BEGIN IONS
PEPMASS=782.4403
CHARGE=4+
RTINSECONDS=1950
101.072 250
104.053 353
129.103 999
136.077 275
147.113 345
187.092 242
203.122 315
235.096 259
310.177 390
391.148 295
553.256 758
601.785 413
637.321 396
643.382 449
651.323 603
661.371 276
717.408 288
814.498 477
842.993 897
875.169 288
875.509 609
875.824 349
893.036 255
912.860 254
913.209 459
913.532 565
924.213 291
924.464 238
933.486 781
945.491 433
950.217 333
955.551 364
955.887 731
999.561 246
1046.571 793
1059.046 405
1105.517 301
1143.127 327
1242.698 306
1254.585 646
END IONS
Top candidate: MMQLVNRDLNQVGPAILEINRNHPLIK (60%)
Precursor neutral mass: 3125.732 Da
Fragment annotation: immonium Q (101.072), immonium M (104.053), y1-H2O (129.103), y1 (147.113), a2 (235.096), b3 (391.148), y14^2+ (814.498), y15^2+ (842.993), y23^3+ (875.169), y23^3+ M+1 (875.509), y24^3+ (912.860), y25^3+ (955.551), y25^3+ M+1 (955.887)
Likely also present: MVNIAMHGHNPVLSEMVVAAAR (3+), giving y7 (717.408), y9 (933.486), y10 (1046.571), y12 (1242.698)

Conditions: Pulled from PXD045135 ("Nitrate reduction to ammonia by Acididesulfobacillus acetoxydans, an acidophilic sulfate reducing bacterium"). The sample was prepared from Acididesulfobacillus acetoxydans. The sample: strain: DSM 29876; material: cells; medium: anoxic basal medium with glycerol and yeast extract; time: mid-exponential phase; treatment: nitrate as electron acceptor (20 mM nitrate). The proteins had been digested by trypsin. Instrument: Orbitrap Exploris 480, HCD.